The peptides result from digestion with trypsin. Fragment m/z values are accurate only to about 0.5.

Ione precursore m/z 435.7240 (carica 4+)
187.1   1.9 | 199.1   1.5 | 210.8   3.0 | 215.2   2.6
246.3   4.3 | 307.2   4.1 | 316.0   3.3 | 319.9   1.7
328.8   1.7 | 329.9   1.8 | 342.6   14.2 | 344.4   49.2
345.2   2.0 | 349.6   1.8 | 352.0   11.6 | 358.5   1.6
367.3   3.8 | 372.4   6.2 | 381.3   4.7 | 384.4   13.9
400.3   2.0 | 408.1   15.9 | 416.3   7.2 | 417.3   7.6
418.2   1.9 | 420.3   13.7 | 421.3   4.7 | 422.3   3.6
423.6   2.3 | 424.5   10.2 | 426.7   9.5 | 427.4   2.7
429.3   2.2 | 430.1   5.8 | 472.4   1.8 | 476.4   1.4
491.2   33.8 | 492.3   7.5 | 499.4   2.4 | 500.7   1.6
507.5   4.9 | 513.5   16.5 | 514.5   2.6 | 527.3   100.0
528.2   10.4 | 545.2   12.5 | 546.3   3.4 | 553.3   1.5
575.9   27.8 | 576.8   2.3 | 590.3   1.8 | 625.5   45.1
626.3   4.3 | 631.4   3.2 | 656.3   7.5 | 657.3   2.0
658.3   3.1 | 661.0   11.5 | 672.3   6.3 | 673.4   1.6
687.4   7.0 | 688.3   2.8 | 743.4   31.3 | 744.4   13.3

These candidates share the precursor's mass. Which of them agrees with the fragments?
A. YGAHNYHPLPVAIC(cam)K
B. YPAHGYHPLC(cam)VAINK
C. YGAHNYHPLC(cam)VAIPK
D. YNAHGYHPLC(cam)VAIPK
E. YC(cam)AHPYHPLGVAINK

Select A (YGAHNYHPLPVAIC(cam)K). Number of matched b and y ions: 22 for A, 3 for B, 12 for C, 10 for D and 4 for E.

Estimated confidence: secure
Peak assignments:
y2 307.2
y3 420.3
y4 491.2
y6 687.4
y6++ 344.4
y11++ 656.3
b4 429.3
b9++ 527.3
b9+++ 352.0
b10++ 575.9
b10+++ 384.4
b11++ 625.5
b12++ 661.0
y3 13C 421.3
y4 13C 492.3